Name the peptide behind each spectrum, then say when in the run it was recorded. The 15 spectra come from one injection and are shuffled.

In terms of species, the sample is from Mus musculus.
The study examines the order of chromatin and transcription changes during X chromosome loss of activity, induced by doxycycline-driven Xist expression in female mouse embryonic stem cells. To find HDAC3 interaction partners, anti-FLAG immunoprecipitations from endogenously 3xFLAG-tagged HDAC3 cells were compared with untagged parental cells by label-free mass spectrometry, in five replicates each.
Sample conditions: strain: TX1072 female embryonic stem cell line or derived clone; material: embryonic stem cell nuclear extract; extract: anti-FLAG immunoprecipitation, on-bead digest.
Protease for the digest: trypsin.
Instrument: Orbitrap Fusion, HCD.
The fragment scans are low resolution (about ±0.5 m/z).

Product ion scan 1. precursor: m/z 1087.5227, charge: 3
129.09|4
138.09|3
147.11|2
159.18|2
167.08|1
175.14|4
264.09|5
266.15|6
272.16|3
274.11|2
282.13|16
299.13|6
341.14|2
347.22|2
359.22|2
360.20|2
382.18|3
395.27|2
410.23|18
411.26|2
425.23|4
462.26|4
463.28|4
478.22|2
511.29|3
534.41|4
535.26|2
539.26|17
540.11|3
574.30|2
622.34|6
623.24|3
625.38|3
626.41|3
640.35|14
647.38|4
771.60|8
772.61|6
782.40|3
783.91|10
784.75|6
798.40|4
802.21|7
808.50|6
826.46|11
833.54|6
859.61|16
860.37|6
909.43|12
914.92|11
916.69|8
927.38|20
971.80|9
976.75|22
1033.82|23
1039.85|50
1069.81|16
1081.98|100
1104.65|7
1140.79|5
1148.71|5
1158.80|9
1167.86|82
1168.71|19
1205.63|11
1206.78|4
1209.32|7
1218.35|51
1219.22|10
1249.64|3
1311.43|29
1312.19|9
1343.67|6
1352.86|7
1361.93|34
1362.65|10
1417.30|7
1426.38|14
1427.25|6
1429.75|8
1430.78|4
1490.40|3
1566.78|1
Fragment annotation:
175.14 → y1
463.28 → y4
534.41 → y5
647.38 → y6
833.54 → y8
1104.65 → y11
1205.63 → y12
1429.75 → y14
1566.78 → y15
783.91 → y15++
976.75 → y18++
1069.81 → y20++
1167.86 → y22++
1218.35 → y23++
1311.43 → y24++
1361.93 → y25++
1426.38 → y26++
1490.40 → y27++
1039.85 → y28+++
282.13 → b3
410.23 → b4
539.26 → b5
640.35 → b6
826.46 → b7
927.38 → b8
916.69 → b16++
1417.30 → y26-H2O++
264.09 → b3-H2O
622.34 → b6-H2O
909.43 → b8-H2O
382.18 → a4
511.29 → a5
798.40 → a7
1081.98 → p-H2O+++
159.18 → immonium W
411.26 → b4 13C
540.11 → b5 13C
1206.78 → y12 13C
1430.78 → y14 13C
Leading candidate: SGHQETWTPVADFTHHSHTASLSVLASNSR (99%)
RT (min): 42.6

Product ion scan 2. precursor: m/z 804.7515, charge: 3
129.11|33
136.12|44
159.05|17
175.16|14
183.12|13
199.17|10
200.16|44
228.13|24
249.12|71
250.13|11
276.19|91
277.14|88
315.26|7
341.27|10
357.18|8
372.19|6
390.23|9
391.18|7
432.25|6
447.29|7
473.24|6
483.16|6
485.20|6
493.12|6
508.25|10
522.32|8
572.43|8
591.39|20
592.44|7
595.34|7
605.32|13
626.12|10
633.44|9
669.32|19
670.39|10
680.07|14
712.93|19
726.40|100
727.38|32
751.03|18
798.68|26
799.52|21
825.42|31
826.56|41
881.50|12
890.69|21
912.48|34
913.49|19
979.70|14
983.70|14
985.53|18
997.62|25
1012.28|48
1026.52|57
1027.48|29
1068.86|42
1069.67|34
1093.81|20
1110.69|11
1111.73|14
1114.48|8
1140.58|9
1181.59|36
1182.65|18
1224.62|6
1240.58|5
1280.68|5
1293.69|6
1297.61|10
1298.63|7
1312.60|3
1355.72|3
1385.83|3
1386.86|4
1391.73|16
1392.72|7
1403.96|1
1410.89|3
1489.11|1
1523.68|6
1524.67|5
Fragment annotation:
175.16 → y1
276.19 → y2
522.32 → y4
669.32 → y5
726.40 → y6
825.42 → y7
912.48 → y8
1026.52 → y9
1240.58 → y11
1297.61 → y12
1523.68 → y14
826.56 → y15++
890.69 → y16++
983.70 → y17++
1012.28 → y18++
1068.86 → y19++
712.93 → y19+++
390.23 → b3
447.29 → b4
633.44 → b5
1386.86 → b12
751.03 → b13++
1280.68 → y12-NH3
881.50 → y16-H2O++
1110.69 → b20-H2O++
249.12 → a2
136.12 → immonium Y
159.05 → immonium W
670.39 → y5 13C
727.38 → y6 13C
913.49 → y8 13C
1027.48 → y9 13C
1298.63 → y12 13C
1524.67 → y14 13C
Leading candidate: YLIGWKKPEGTINSVGFMDTR (99%)
RT (min): 57.8

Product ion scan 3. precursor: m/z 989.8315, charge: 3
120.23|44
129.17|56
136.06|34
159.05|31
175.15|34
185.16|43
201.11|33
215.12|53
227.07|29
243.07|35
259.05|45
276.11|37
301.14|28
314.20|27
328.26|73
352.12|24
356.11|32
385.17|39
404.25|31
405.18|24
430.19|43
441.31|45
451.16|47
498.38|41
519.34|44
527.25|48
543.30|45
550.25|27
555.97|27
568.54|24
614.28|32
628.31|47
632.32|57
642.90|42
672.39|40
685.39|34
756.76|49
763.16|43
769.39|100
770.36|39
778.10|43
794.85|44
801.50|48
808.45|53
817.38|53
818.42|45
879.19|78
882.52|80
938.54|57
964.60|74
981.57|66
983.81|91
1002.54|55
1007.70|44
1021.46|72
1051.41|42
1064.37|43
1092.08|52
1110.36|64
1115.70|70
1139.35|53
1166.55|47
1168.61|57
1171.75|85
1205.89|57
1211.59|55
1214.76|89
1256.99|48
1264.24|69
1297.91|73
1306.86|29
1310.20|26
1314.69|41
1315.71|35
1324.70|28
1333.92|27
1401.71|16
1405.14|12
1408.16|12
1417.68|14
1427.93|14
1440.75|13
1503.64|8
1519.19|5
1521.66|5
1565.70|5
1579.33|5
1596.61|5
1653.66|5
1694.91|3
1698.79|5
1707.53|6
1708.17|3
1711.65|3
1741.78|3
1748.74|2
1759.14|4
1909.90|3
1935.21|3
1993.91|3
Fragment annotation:
175.15 → y1
404.25 → y3
519.34 → y4
632.32 → y5
769.39 → y6
385.17 → y6++
882.52 → y7
498.38 → y8++
555.97 → y9++
1314.69 → y11
1214.76 → y21++
1264.24 → y22++
215.12 → b2
328.26 → b3
441.31 → b4
314.20 → b6++
1324.70 → b12
778.10 → b14++
1653.66 → b15
1168.61 → b21++
817.38 → b22+++
879.19 → y15++ or b16++
1211.59 → y10 or b11
983.81 → p-H2O+++
120.23 → immonium F
770.36 → y6 13C
1315.71 → y11 13C
Leading candidate: TLLIVSHDQGFLDDVCTDIIHLDTQR (99%)
RT (min): 102.3

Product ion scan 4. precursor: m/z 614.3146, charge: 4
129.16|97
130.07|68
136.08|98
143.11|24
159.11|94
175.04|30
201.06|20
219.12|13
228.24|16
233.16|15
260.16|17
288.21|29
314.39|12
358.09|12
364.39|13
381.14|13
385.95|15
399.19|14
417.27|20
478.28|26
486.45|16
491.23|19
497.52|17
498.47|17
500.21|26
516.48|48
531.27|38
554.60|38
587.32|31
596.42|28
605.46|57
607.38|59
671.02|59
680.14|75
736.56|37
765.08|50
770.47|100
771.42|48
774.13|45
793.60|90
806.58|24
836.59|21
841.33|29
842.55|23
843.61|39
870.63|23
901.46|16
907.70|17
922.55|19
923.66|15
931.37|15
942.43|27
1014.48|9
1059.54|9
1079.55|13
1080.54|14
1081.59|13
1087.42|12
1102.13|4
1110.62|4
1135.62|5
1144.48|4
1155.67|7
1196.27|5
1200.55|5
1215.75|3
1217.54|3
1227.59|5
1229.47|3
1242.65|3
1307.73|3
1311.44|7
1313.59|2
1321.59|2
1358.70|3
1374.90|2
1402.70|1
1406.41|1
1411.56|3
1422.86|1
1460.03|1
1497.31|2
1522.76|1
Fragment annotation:
260.16 → y2
478.28 → y4
607.38 → y5
770.47 → y6
385.95 → y6++
288.21 → b5++
381.14 → b7++
1358.70 → b12
680.14 → b12++
736.56 → b13++
793.60 → b14++
129.16 → y1-H2O
1079.55 → y9-NH3
605.46 → b11-H2O++ or y10-H2O++
136.08 → immonium Y
771.42 → y6 13C
Leading candidate: KFAVEEGDHLTMLNVYEAFIK (99%)
RT (min): 81.7

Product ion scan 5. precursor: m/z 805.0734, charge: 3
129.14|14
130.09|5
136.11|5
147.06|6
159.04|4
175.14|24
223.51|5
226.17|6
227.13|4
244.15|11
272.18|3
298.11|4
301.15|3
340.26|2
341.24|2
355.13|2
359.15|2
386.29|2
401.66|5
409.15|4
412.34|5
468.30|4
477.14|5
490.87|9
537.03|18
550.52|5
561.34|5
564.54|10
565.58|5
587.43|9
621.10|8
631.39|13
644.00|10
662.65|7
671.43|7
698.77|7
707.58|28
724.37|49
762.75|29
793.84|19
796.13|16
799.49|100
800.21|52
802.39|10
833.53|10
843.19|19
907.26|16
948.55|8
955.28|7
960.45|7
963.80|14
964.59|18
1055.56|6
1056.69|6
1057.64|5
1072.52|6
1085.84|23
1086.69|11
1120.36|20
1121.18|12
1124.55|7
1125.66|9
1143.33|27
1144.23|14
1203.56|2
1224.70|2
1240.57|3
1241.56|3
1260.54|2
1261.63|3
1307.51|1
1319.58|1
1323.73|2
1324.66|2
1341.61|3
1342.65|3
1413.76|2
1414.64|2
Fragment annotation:
175.14 → y1
1072.52 → y9
537.03 → y9++
587.43 → y10++
644.00 → y11++
843.19 → y14++
907.26 → y15++
963.80 → y16++
1085.84 → y18++
724.37 → y18+++
1143.33 → y19++
762.75 → y19+++
244.15 → b2
301.15 → b3
490.87 → b8++
564.54 → b9++
1240.57 → b10
621.10 → b10++
1341.61 → b11
1120.36 → b19++
272.18 → y2-H2O
1055.56 → y9-NH3
226.17 → b2-H2O
1323.73 → b11-H2O
799.49 → p-H2O+++
159.04 → immonium W
1241.56 → b10 13C
1342.65 → b11 13C
Leading candidate: KDGWNQNHFITPVSTLERDR (99%)
RT (min): 35.4

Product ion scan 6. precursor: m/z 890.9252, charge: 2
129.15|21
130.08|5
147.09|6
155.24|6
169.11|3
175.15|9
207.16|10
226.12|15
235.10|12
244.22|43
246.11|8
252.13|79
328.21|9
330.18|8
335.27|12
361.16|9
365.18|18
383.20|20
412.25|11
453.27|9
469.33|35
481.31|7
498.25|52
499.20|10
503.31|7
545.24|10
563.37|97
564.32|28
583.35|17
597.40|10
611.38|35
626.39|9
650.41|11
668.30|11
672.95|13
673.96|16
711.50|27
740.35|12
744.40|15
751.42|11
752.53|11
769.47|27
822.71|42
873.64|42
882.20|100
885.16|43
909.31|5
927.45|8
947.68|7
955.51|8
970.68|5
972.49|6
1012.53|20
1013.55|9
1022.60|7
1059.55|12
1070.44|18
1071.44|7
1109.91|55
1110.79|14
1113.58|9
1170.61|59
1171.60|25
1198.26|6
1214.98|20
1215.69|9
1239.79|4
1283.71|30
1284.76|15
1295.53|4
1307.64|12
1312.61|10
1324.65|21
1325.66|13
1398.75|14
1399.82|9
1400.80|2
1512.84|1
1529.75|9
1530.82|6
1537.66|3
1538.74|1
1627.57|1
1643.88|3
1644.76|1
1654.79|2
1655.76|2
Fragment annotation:
147.09 → y1
244.22 → y2
412.25 → y4
469.33 → y5
597.40 → y6
711.50 → y7
1012.53 → y9
1113.58 → y10
1170.61 → y11
1283.71 → y12
1398.75 → y13
1529.75 → y14
1643.88 → y15
822.71 → y15++
252.13 → b2
383.20 → b3
498.25 → b4
611.38 → b5
668.30 → b6
769.47 → b7
955.51 → b8
1070.44 → b9
1312.61 → b11
1537.66 → b14
129.15 → y1-H2O
226.12 → y2-H2O
1512.84 → y14-NH3
235.10 → b2-NH3
365.18 → b3-H2O
481.31 → b4-NH3
650.41 → b6-H2O
751.42 → b7-H2O
1295.53 → b11-NH3
583.35 → a5
927.45 → a8
882.20 → p-H2O++
499.20 → b4 13C
1013.55 → y9 13C
1071.44 → b9 13C
1171.60 → y11 13C
1284.76 → y12 13C
1399.82 → y13 13C
1530.82 → y14 13C
1538.74 → b14 13C
1644.76 → y15 13C
Leading candidate: HNMDIGTWDNKGPAPK (98%)
RT (min): 21.0

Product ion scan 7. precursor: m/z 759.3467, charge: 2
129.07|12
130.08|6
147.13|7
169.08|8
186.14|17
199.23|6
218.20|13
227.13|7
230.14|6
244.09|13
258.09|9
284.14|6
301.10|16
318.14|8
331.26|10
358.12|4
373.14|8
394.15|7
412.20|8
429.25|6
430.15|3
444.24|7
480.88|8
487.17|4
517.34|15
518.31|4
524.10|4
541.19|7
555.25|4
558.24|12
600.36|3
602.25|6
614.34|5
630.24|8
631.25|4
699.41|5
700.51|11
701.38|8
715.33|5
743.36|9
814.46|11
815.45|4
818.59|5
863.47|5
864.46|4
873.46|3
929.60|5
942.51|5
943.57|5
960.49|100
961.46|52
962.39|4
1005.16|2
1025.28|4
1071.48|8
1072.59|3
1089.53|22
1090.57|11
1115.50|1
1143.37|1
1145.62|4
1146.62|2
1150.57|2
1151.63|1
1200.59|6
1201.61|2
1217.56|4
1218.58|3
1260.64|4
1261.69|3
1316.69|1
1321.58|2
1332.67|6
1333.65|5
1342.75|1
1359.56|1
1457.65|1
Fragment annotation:
147.13 → y1
218.20 → y2
331.26 → y3
517.34 → y4
863.47 → y7
960.49 → y8
480.88 → y8++
1089.53 → y9
1217.56 → y10
1332.67 → y11
186.14 → b2
301.10 → b3
429.25 → b4
558.24 → b5
129.07 → y1-H2O
743.36 → y6-NH3
942.51 → y8-H2O
1071.48 → y9-H2O
1200.59 → y10-NH3
169.08 → b2-NH3
284.14 → b3-NH3
412.20 → b4-NH3
541.19 → b5-NH3
518.31 → y4 13C
961.46 → y8 13C
1090.57 → y9 13C
1201.61 → y10-NH3 13C
1218.58 → y10 13C
1333.65 → y11 13C
Leading candidate: ANDQEPCGWWLAK (99%)
RT (min): 63.7

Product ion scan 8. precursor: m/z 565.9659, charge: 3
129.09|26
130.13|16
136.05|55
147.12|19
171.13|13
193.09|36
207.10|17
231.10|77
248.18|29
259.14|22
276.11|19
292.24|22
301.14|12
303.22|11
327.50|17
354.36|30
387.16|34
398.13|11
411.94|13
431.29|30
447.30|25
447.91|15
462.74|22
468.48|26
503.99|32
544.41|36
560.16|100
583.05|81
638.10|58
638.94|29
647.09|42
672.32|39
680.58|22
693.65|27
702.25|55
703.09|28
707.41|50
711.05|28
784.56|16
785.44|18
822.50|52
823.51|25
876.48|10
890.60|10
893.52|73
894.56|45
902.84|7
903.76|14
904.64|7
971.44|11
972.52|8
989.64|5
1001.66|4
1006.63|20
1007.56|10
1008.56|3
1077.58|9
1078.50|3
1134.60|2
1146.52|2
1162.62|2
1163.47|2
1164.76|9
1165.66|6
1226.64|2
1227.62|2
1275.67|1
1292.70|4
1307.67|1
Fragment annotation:
147.12 → y1
303.22 → y2
431.29 → y3
544.41 → y4
707.41 → y5
354.36 → y5++
822.50 → y6
411.94 → y6++
893.52 → y7
447.30 → y7++
1006.63 → y8
503.99 → y8++
1077.58 → y9
1164.76 → y10
583.05 → y10++
1292.70 → y11
647.09 → y11++
711.05 → y12++
784.56 → y13++
276.11 → b2
129.09 → y1-H2O
876.48 → y7-NH3
259.14 → b2-NH3
387.16 → b3-NH3
672.32 → b6-H2O
785.44 → b7-H2O
971.44 → b9-H2O
1134.60 → b10-H2O
248.18 → a2
560.16 → p-H2O+++
136.05 → immonium Y
823.51 → y6 13C
894.56 → y7 13C
1007.56 → y8 13C
1078.50 → y9 13C
1165.66 → y10 13C
Leading candidate: QFQQSALADYIQRK (99%)
RT (min): 39.5

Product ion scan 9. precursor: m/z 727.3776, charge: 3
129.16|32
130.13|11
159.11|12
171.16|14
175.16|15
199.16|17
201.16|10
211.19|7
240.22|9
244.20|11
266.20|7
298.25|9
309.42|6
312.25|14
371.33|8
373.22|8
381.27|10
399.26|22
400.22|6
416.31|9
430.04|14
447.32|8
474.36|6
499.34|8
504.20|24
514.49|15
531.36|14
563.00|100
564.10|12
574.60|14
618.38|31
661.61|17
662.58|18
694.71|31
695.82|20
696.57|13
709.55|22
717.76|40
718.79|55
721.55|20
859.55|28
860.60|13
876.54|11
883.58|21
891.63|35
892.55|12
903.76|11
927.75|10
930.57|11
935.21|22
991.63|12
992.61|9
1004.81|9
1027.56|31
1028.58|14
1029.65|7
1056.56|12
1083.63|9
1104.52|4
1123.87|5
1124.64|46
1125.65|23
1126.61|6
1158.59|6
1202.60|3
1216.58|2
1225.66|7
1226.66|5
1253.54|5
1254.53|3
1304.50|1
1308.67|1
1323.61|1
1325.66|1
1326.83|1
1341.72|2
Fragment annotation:
175.16 → y1
531.36 → y4
266.20 → y4++
618.38 → y5
859.55 → y8
930.57 → y9
1027.56 → y10
514.49 → y10++
1124.64 → y11
563.00 → y11++
1225.66 → y12
891.63 → y17++
935.21 → y18++
991.63 → y19++
199.16 → b2
312.25 → b3
399.26 → b4
1056.56 → b10
416.31 → y3-H2O
381.27 → b4-H2O
171.16 → a2
371.33 → a4
661.61 → b13++ or y19+++
721.55 → p-H2O+++
400.22 → b4 13C
860.60 → y8 13C
1028.58 → y10 13C
1125.65 → y11 13C
1226.66 → y12 13C
Leading candidate: TPLSPSPM[+15.9949]KTPPAAAVSPMQR (99%)
RT (min): 32.2

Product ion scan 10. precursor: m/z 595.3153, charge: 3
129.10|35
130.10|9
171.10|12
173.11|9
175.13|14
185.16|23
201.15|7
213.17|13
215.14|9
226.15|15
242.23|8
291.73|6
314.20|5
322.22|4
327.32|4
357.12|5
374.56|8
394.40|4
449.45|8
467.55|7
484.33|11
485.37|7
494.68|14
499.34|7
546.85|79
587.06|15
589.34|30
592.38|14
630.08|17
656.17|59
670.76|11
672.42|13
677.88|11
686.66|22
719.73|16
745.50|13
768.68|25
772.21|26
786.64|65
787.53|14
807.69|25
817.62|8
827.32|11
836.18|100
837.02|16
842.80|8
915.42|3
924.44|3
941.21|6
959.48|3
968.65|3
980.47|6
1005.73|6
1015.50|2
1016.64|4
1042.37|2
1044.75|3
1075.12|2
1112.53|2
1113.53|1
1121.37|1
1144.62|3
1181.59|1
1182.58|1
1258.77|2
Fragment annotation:
175.13 → y1
484.33 → y4
672.42 → y6
449.45 → y8++
968.65 → y9
772.21 → y14++
807.69 → y15++
836.18 → y16++
171.10 → b2
242.23 → b3
1112.53 → b11
589.34 → p-H2O+++
Leading candidate: IGASSERDAPQTSPVLR (98%)
RT (min): 15.2

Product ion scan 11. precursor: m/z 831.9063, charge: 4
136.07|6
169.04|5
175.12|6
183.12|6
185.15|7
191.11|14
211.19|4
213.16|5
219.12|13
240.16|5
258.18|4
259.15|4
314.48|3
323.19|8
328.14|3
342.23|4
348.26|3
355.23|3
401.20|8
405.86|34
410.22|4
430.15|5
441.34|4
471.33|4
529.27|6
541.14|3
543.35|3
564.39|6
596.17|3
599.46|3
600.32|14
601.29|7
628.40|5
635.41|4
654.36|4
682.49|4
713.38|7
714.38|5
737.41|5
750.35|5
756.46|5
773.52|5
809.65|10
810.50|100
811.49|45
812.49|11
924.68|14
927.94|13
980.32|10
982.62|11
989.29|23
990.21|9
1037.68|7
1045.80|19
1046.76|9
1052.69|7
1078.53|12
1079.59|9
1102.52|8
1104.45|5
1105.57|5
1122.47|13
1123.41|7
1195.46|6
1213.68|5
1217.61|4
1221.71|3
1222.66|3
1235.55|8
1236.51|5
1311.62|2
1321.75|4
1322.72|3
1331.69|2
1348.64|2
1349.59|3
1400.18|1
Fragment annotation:
175.12 → y1
401.20 → y3
529.27 → y4
600.32 → y5
713.38 → y6
810.50 → y7
405.86 → y7++
441.34 → y8++
982.62 → y9
1221.71 → y12
924.68 → y17++
989.29 → y18++
1045.80 → y19++
219.12 → b2
348.26 → b3
564.39 → b5
635.41 → b6
750.35 → b7
1122.47 → b11
1235.55 → b12
1348.64 → b13
1052.69 → b19++
980.32 → y18-H2O++
1104.45 → b11-H2O
1217.61 → b12-H2O
191.11 → a2
601.29 → y5 13C
811.49 → y7 13C
1123.41 → b11 13C
1236.51 → b12 13C
Leading candidate: AFEDTADDAGELIEERPPFPAATAPLAQPER (99%)
RT (min): 84.1

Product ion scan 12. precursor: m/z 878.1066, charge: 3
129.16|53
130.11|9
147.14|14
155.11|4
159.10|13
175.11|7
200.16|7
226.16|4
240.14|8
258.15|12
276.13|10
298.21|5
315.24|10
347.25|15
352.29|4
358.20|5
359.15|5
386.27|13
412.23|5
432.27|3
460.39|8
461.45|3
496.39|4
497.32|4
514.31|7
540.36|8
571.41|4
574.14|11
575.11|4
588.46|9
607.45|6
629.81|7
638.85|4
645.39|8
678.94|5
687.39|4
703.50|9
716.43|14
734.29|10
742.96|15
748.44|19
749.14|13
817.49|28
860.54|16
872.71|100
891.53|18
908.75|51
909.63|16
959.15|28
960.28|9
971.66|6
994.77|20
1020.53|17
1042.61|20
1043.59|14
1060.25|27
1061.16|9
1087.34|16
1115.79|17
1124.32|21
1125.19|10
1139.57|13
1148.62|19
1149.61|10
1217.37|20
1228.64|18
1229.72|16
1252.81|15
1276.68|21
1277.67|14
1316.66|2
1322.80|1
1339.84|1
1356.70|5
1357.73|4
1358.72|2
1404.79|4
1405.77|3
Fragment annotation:
147.14 → y1
276.13 → y2
347.25 → y3
460.39 → y4
588.46 → y5
891.53 → y8
1020.53 → y9
1148.62 → y10
1276.68 → y11
638.85 → y11++
1404.79 → y12
908.75 → y16++
959.15 → y17++
994.77 → y18++
1060.25 → y19++
1124.32 → y20++
1217.37 → y22++
1252.81 → y23++
200.16 → b2
386.27 → b4
514.31 → b5
645.39 → b6
716.43 → b7
817.49 → b8
971.66 → b10
1042.61 → b11
1228.64 → b12
1356.70 → b13
678.94 → b13++
742.96 → b14++
1087.34 → b20++
129.16 → y1-H2O
571.41 → y5-NH3
496.39 → b5-H2O
497.32 → b5-NH3
1339.84 → b13-NH3
258.15 → y2-H2O or b5++
159.10 → immonium W
461.45 → y4 13C
1043.59 → b11 13C
1149.61 → y10 13C
1229.72 → b12 13C
1277.67 → y11 13C
1357.73 → b13 13C
1405.77 → y12 13C
Leading candidate: KASVQMATPGAWKQQESSEQLAEK (99%)
RT (min): 25.6

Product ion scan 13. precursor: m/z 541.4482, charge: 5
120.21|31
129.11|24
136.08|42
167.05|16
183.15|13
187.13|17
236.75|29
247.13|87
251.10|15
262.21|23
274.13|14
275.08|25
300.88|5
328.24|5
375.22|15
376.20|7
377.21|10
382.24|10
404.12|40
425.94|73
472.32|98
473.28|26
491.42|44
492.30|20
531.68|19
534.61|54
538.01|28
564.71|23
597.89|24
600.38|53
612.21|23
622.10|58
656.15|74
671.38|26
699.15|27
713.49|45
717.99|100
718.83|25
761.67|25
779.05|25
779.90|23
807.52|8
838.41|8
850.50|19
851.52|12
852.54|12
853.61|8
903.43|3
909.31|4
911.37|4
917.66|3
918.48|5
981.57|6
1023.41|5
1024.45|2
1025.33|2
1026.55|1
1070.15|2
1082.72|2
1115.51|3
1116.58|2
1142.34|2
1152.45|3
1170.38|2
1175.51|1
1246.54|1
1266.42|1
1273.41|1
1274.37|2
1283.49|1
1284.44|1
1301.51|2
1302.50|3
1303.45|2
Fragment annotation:
262.21 → y2
375.22 → y3
472.32 → y4
236.75 → y4++
600.38 → y5
300.88 → y5++
713.49 → y6
850.50 → y7
425.94 → y7++
981.57 → y8
491.42 → y8++
275.08 → b2
404.12 → b3
918.48 → b16-H2O++
247.13 → a2
622.10 → y16+++ or y10++
538.01 → p-H2O^5
120.21 → immonium F
136.08 → immonium Y
473.28 → y4 13C
851.52 → y7 13C
Leading candidate: [-17.0265]-QYEM[+15.9949]GECTRGGFCNFMHLKPISR (90%)
RT (min): 48.7

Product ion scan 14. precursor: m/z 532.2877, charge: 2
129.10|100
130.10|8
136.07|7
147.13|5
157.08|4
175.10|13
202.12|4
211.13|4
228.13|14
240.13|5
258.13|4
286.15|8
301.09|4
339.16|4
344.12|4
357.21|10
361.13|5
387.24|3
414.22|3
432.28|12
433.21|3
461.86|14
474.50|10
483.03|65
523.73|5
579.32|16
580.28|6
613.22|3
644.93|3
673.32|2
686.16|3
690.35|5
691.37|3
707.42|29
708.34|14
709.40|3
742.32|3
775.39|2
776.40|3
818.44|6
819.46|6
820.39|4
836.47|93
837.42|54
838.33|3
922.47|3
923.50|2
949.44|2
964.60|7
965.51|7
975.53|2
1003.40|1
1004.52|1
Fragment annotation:
175.10 → y1
361.13 → y2
579.32 → y4
707.42 → y5
836.47 → y6
228.13 → b2
357.21 → b3
157.08 → y1-H2O
344.12 → y2-NH3
690.35 → y5-NH3
818.44 → y6-H2O
211.13 → b2-NH3
339.16 → b3-H2O
580.28 → y4 13C
691.37 → y5-NH3 13C
708.34 → y5 13C
837.42 → y6 13C
Leading candidate: QVEKAFWR (95%)
RT (min): 27.6

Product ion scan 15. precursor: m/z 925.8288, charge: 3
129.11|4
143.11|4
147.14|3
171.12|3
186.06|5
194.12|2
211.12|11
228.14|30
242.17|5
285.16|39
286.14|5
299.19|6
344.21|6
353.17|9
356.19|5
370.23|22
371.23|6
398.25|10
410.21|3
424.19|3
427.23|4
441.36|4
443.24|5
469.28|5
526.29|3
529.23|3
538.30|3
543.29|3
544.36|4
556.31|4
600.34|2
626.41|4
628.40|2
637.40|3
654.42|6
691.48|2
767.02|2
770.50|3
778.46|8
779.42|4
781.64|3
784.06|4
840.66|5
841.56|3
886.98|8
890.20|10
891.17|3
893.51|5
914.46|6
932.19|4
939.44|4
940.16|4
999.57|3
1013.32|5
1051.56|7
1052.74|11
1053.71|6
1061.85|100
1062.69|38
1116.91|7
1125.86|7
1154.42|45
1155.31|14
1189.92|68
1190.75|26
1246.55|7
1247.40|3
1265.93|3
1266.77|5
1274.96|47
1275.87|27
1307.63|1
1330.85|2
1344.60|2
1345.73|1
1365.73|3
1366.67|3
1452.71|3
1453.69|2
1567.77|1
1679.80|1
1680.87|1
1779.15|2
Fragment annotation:
147.14 → y1
544.36 → y5
691.48 → y6
778.46 → y7
893.51 → y8
1051.56 → y10
1365.73 → y13
1452.71 → y14
784.06 → y15++
1679.80 → y16
840.66 → y16++
890.20 → y17++
939.44 → y18++
1061.85 → y20++
1154.42 → y22++
1189.92 → y23++
1274.96 → y25++
228.14 → b2
285.16 → b3
398.25 → b4
654.42 → b7
999.57 → b20++
129.11 → y1-H2O
242.17 → y2-H2O
1052.74 → y20-H2O++
211.12 → b2-NH3
637.40 → b7-NH3
626.41 → a7
370.23 → y3-H2O or a4
779.42 → y7 13C
1366.67 → y13 13C
1453.69 → y14 13C
1680.87 → y16 13C
Leading candidate: VQGIAGQPFVVLNSGEKGTDSFGVQIK (99%)
RT (min): 74.0